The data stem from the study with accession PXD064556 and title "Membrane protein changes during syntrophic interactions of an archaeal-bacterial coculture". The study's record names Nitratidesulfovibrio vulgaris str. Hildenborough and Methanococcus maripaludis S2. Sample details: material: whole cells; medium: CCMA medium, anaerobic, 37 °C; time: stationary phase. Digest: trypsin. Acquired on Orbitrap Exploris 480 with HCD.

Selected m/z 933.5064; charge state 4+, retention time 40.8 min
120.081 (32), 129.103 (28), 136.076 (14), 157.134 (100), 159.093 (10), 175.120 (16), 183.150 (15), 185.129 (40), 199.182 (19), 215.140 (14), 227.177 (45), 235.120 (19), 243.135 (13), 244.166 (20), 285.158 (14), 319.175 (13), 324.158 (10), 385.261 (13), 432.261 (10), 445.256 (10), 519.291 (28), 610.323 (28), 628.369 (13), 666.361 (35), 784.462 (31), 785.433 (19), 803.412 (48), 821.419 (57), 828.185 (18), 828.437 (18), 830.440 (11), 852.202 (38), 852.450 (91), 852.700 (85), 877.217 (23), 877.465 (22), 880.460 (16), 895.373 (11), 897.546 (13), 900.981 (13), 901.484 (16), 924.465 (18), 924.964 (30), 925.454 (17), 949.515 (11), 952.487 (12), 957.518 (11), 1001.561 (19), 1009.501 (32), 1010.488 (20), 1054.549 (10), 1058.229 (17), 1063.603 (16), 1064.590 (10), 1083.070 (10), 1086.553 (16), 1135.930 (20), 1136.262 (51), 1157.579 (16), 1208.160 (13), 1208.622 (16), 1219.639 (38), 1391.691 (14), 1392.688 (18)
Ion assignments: y1 = 175.120, y7 = 821.419, y8 = 949.515, y13²⁺ = 803.412, y29³⁺ = 1135.930, y29⁴⁺ = 852.202, b2 = 227.177, b19²⁺ = 1063.603, a2 = 199.182, Imm-F = 120.081, Imm-Y = 136.076, Imm-W = 159.093, y29⁴⁺ 13C = 852.450, y29⁴⁺ 13C2 = 852.700, y29³⁺ 13C = 1136.262
First choice: IIVPHAEELEIISRVEPTVPPEWFKPYADTVR
Confidence: 0.60
Probable co-eluting peptide: QAGFASFAEQAEALAAQR, charge 2, m/z 933.46; its peaks: y4 = 445.256, y9 = 957.518, y10 = 1086.553, y13 = 1391.691